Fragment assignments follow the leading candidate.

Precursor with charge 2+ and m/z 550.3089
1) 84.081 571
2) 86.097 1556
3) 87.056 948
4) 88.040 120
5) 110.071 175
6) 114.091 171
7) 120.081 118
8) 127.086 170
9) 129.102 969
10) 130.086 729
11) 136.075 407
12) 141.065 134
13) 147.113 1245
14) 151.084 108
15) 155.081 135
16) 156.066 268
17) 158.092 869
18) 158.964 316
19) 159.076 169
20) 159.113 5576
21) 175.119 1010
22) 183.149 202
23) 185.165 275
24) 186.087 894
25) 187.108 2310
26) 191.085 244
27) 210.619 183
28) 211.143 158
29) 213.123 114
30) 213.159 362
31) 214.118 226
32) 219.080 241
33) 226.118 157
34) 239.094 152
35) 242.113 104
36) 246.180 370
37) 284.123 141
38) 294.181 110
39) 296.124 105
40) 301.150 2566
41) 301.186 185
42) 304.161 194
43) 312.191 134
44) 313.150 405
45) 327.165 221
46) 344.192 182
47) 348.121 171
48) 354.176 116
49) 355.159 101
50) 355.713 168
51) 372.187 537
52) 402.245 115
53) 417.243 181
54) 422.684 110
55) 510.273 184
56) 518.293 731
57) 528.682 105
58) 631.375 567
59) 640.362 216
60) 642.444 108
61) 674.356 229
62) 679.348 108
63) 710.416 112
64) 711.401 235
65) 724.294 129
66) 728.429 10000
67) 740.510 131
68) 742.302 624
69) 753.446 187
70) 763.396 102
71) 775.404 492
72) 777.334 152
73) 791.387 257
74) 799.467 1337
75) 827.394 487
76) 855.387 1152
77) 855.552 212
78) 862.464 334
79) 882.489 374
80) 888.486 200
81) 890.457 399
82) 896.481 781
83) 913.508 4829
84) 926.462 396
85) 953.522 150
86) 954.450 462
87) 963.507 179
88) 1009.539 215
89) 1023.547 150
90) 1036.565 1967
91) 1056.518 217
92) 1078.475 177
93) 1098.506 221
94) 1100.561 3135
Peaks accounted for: 175.119 y1+, 304.161 y2+, 417.243 y3+, 518.293 y4+, 631.375 y5+, 728.429 y6+, 799.467 y7+, 913.508 y8+, 187.108 b2+, 301.150 b3+, 372.187 b4+, 158.092 y1-NH3+, 710.416 y6-H2O+, 711.401 y6-NH3+, 355.713 y6-H2O++, 896.481 y8-NH3+, 284.123 b3-NH3+, 354.176 b4-H2O+, 355.159 b4-NH3+, 159.113 a2+, 344.192 a4+, 183.149 internal PL-CO, 186.087 internal NA, 211.143 internal PL, 214.118 internal VN, 294.181 internal PLT-H2O, 312.191 internal PLT, 86.097 immonium L/I, 87.056 immonium N
Best match: SVNAPLTIER
ID confidence: 0.99
Competing matches: -
Precursor error: -0.1 ppm; Explained intensity: 62%; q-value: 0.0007; Protein: Peptide/opine/nickel ABC uptake transporter, substrate-binding protein (NCAV_0776, A0A2K5AQR5); Position in protein: 701-710; Observed mass: 1098.603 Da; Specificity: one end was not made by the enzyme; Order taken from the database: S1-V2

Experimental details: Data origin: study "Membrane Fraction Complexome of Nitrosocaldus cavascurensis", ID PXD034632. Sample origin: Candidatus Nitrosocaldus cavascurensis. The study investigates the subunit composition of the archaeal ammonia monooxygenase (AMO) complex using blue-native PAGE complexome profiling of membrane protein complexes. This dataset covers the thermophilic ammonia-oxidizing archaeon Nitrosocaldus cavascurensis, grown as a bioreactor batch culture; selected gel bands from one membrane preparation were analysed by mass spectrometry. Recorded for this sample: material: cell membrane fraction; medium: freshwater medium with 1 mM ammonium chloride and 1 mM pyruvate; setting: bioreactor batch culture at 68 °C, pH 7.0; extract: n-dodecyl-beta-D-maltoside solubilized membrane proteins, blue-native PAGE gel bands. The digesting enzyme was trypsin. Instrument = Q Exactive HF. Multiply charged fragments may be listed at their singly charged m/z, since the data were charge-deconvoluted.